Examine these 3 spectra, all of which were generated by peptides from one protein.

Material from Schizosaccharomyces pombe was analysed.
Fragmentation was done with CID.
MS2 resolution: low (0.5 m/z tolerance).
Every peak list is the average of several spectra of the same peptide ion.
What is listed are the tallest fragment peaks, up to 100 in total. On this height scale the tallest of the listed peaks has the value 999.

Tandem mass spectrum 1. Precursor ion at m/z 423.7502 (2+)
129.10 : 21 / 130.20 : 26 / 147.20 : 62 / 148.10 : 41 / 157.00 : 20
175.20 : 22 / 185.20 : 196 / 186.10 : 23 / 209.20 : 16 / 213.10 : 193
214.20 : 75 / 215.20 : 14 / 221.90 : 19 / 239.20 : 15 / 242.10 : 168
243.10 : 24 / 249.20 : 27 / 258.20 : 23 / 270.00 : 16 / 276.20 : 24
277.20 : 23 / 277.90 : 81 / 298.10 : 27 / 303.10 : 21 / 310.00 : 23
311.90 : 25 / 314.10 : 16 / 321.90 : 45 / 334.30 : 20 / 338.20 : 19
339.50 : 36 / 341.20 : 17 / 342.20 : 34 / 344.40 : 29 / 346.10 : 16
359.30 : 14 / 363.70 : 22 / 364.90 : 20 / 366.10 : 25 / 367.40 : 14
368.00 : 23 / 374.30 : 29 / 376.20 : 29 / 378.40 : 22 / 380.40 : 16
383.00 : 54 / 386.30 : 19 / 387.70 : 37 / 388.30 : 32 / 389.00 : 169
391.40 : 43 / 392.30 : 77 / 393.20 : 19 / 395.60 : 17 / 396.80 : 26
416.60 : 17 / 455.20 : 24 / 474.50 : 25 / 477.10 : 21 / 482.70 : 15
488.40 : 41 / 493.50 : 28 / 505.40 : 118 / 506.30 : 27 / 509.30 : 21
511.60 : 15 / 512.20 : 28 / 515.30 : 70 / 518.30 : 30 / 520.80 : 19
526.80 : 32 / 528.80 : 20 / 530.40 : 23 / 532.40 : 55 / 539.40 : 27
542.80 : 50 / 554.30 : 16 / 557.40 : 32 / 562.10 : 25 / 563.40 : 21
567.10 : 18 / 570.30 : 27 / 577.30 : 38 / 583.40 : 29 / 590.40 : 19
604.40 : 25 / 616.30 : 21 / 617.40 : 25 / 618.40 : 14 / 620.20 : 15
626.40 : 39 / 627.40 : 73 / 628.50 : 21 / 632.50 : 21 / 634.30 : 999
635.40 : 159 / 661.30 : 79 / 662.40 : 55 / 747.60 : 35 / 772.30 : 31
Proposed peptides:
1) VIEISTGK [99%]
Annotation:
- y6, 634.30
- a2, 185.20
- b2, 213.10
- y6 isotope, 635.40
- y5, 505.40
- y4, 392.30
- y1, 147.20
- b3, 342.20
- y5 isotope, 506.30
- y4 isotope, 393.20

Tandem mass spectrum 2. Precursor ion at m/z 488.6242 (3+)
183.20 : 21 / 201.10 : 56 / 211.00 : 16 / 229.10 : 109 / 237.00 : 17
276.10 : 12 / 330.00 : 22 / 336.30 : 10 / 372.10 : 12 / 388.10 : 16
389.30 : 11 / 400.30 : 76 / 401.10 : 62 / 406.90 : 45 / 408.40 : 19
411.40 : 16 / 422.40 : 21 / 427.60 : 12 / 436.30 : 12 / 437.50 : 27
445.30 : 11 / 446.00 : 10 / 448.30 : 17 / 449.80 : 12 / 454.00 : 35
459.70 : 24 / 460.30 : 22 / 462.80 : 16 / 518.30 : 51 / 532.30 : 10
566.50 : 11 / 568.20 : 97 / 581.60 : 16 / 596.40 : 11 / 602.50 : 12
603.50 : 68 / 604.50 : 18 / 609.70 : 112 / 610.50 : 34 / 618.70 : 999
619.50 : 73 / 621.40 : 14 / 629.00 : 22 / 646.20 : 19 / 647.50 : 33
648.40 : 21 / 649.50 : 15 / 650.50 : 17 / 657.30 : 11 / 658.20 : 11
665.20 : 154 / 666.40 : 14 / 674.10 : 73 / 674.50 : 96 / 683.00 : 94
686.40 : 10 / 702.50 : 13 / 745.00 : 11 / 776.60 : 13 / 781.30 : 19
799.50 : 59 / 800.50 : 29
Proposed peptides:
1) VETVVHPVLTLTR [99%]
Annotation:
- y11^2, 618.70
- b6, 665.20
- y11-18^2 or y11-17^2, 609.70
- b2, 229.10
- y10^2, 568.20
- y12^2, 683.00
- y7^2, 400.30
- y5, 603.50
- y7, 799.50
- a2, 201.10
- y9^2, 518.30
- y7 isotope, 800.50
- b3, 330.00
- y5 isotope, 604.50

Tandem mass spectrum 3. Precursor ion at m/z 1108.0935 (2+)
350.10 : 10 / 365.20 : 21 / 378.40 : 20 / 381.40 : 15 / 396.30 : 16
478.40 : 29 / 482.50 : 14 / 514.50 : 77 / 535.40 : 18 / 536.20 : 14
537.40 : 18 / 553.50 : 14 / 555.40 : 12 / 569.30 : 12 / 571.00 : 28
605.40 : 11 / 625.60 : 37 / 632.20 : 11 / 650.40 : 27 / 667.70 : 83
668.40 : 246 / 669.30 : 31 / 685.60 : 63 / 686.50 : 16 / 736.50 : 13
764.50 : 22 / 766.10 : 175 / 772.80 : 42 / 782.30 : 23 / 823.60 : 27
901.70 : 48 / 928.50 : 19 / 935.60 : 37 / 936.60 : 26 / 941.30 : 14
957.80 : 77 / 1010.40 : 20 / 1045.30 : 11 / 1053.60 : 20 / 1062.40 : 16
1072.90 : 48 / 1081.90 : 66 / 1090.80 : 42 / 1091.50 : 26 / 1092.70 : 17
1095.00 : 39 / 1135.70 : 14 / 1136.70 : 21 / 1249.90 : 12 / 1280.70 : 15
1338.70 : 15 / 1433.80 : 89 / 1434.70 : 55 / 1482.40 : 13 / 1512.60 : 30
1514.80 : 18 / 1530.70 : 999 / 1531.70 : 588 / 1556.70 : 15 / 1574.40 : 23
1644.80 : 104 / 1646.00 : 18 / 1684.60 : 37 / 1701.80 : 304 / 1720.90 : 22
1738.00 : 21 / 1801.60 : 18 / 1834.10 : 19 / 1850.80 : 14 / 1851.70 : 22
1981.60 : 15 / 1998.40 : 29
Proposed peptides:
1) STLLVGNPPSNSIYFFLFAK [99%]
Annotation:
- y13, 1530.70
- y13 isotope, 1531.70
- y15, 1701.80
- b7-17, 668.40
- y13^2, 766.10
- y14, 1644.80
- y12, 1433.80
- b7-18, 667.70
- b5, 514.50
- y17^2, 957.80
- b7, 685.60
- y12 isotope, 1434.70
- y7, 935.60
- b7-17 isotope, 669.30
- y4, 478.40
- y7 isotope, 936.60
- b8, 782.30
- b8-18, 764.50
- b16-17, 1720.90
- b16, 1738.00
- y3, 365.20
- y14 isotope, 1646.00
- b7 isotope, 686.50

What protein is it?
Enhancer of mRNA-decapping protein 4-like protein pdc1 (pdc1, O13892).

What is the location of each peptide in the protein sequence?
VIEISTGK (278-285), STLLVGNPPSNSIYFFLFAK (536-555), VETVVHPVLTLTR (1026-1038).

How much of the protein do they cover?
Coverage = 41/1076 residues = 4%.